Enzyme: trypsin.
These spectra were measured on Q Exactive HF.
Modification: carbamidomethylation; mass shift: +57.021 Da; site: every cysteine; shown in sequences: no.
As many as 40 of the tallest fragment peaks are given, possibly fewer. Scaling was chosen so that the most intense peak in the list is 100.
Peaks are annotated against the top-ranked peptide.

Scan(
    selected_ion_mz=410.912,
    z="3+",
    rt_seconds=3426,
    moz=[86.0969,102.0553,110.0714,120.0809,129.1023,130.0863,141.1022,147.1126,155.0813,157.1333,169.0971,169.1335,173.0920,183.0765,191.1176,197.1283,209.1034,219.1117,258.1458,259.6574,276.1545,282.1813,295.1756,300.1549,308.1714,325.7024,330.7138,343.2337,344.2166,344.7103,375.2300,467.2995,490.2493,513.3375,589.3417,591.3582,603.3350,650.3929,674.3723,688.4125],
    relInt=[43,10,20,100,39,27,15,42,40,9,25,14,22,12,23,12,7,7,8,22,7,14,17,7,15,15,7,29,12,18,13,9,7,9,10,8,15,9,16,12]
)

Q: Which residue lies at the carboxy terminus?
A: It is lysine (K).

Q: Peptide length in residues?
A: Number of residues: 12.

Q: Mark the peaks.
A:
86.0969 → Imm-L/I
102.0553 → a1
110.0714 → Imm-H
129.1023 → y1-H2O
130.0863 → y1-NH3
147.1126 → y1
173.0920 → a2
183.0765 → b2-H2O
282.1813 → internal PAI
308.1714 → internal VHA
325.7024 → y6^2
343.2337 → y3
344.2166 → y10^3
375.2300 → y7^2
467.2995 → y9^2
513.3375 → y5
589.3417 → internal PAIVHA
650.3929 → y6

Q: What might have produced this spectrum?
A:
* EAPAIVHAVPVK (confidence 99%)